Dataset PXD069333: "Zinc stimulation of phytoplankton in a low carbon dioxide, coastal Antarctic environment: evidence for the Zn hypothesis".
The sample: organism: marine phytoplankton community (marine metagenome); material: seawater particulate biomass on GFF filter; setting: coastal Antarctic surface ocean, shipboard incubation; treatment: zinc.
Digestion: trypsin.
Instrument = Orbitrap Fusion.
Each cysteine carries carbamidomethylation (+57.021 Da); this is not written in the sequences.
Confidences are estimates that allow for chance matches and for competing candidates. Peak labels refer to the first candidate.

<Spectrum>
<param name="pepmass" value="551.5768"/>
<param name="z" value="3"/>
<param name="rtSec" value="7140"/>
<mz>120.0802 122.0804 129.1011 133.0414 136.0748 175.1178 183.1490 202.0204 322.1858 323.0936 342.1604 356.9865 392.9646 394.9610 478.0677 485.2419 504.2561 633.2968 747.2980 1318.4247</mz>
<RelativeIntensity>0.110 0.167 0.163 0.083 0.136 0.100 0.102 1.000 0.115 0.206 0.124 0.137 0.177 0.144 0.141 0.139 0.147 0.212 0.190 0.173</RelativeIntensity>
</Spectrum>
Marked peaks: 175.12 (y_1 +R), 322.19 (y_2 +F), 504.26 (b_4), 633.30 (b_5 +E), 120.08 (imm F), 133.04 (imm C(cam)), 136.07 (imm Y)
Sequence: ARFEELCM[Oxidation]DYFR - probable
PTMs: oxidation on M8
Cleavages seen: 4 of 11
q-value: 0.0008
Neutral mass: 1651.709 Da
Order taken from the database: A1-E4, L6-Y10